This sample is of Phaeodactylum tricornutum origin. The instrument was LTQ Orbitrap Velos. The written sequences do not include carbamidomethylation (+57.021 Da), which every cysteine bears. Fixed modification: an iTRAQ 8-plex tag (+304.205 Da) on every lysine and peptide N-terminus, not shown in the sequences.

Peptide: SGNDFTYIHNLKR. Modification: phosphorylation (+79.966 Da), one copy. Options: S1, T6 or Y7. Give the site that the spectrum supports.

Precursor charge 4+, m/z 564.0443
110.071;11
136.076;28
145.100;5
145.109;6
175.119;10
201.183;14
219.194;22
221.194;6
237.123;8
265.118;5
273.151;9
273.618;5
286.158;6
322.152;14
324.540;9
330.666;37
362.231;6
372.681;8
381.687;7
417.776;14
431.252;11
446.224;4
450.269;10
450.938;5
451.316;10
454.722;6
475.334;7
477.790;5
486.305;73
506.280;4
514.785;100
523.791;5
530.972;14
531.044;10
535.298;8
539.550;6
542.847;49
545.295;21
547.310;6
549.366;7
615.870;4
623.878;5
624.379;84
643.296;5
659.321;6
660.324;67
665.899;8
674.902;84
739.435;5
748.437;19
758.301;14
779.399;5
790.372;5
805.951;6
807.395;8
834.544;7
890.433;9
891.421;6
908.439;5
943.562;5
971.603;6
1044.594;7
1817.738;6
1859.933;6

S1 carries the modification: S(+79.97)GNDFTYIHNLKR. The fragment evidence, y8++ at 674.902, y9++ at 748.437 and b4+ at 758.301, agrees with S1 but not with T6. y7++ at 624.379, y8++ at 674.902 and y9++ at 748.437 will fit S1 but will not fit Y7.

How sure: near certain
Ions assigned: immonium H (110.071), immonium Y (136.076), y1+ (175.119), TY-CO internal (237.123), TY internal (265.118), y5+++ (324.540), y6+++ (362.231), y4++ (417.776), b2-H3PO4+ (431.252), y8+++ (450.269), y5-NH3++ (477.790), y5++ (486.305), parent-H3PO4++++ (539.550), y6++ (542.847), b3-H3PO4+ (545.295), y7-NH3++ (615.870), y7++ (624.379), b4-H3PO4+ (660.324), y8-H2O++ (665.899), y8++ (674.902), y9-H2O++ (739.435), y9++ (748.437), b4+ (758.301), y10++ (805.951), b5-H3PO4+ (807.395), y4+ (834.544), b6-H3PO4+ (908.439), y5+ (971.603)